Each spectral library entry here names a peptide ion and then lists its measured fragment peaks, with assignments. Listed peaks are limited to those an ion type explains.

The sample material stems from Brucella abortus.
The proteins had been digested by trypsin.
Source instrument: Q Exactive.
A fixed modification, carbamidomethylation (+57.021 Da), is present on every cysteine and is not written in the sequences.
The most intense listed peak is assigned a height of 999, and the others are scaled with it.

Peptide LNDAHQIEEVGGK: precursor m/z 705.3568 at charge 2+
129.103 373 [y1-H2O]
130.087 186 [y1-NH3]
147.113 290 [y1]
186.125 71 [y2-H2O]
204.135 363 [y2]
209.104 176 [internal-AH]
211.108 155 [b2-NH3]
228.136 202 [b2]
230.077 43 [internal-ND]
261.156 999 [y3]
266.127 71 [internal-HQ]
301.116 74 [internal-NDA]
343.161 390 [b3]
360.225 561 [y4]
414.201 58 [b4]
452.190 59 [internal-DAHQ]
489.270 215 [y5]
498.761 387 [y9++]
523.263 272 [a5]
534.280 76 [y10++]
551.261 339 [b5]
591.793 287 [y11++]
600.305 49 [y6-H2O]
618.310 332 [y6]
648.815 330 [y12++]
662.302 47 [b6-NH3]
679.315 543 [b6]
696.357 203 [prec-H2O++]
696.844 273 [prec-NH3++]
731.400 434 [y7]
764.412 53 [a7]
792.405 240 [b7]
841.446 79 [y8-H2O]
842.431 267 [y8-NH3]
859.450 513 [y8]
921.451 249 [b8]
996.511 595 [y9]
1050.488 387 [b9]
1067.559 75 [y10]
1149.564 172 [b10]
1182.583 190 [y11]
1206.576 73 [b11]
Posterior probability: 99%